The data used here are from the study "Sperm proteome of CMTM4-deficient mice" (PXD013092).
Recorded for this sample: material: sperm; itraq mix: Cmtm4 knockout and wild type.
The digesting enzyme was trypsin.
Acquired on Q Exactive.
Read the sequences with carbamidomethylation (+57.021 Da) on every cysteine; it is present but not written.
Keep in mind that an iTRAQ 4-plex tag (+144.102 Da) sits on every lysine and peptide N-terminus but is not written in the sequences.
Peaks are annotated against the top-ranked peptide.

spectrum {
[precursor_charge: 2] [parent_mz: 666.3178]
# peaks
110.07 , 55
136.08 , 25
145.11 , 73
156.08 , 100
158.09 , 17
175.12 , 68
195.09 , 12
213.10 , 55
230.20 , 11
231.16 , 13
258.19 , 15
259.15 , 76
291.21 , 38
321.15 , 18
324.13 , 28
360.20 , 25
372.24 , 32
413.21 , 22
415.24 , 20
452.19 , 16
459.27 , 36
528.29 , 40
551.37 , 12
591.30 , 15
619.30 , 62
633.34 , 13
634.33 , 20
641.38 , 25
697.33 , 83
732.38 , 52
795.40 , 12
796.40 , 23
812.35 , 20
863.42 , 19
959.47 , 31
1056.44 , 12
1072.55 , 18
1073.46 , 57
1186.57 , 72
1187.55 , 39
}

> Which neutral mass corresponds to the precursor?
1330.621 Da, found by subtracting 1.00728 from the m/z and multiplying the difference by 2.

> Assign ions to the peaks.
110.07 imm. H, 145.11 intact tag, 156.08 y1, 195.09 y2-H2O, 213.10 y2, 231.16 a1, 259.15 b1, 324.13 y3-NH3, 360.20 b2, 452.19 y4-NH3, 459.27 b3, 591.30 a4, 619.30 b4, 732.38 b5, 863.42 b6

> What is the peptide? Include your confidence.
NTVCLMQQGH 0.99

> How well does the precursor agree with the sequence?
The m/z should be 666.3195 in theory, so the error is -2.5 ppm.

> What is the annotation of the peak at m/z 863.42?
m/z 863.42, ion b6, the first 6 residues (NTVCLM), charge 1+.